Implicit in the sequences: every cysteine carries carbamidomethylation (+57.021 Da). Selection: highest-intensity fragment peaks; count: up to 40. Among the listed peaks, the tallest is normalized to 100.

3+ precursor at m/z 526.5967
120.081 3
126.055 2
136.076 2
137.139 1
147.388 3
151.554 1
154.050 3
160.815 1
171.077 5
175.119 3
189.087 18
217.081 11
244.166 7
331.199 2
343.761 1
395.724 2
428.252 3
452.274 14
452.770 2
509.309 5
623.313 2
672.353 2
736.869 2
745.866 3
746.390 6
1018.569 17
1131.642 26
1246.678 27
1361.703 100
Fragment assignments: 175.119 [y1] | 395.724 [y7^2+] | 452.274 [y8^2+] | 1018.569 [y9] | 1131.642 [y10] | 1246.678 [y11] | 1361.703 [y12] | 745.866 [y13^2+] | 217.081 [b2] | 672.353 [y12-H2O^2+] | 736.869 [y13-H2O^2+] | 189.087 [a2]
Leading candidate: SEDDLDLSLASTRR
Confidence: low
Alternative assignments: SEDDLDLSIASTRR [low]
Precursor neutral mass: 1576.768 Da

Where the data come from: The study's record names Spodoptera frugiperda and Trichoplusia ni. Sample conditions: strain: High Five; material: cells; extract: tryptic peptides, high pH reversed-phase prefractionated; method: MaxQuant Andromeda peak list, HCD FTMS. For digestion, trypsin was used. The peak lists were processed by MaxQuant, which moves fragments of known charge to their 1+ m/z.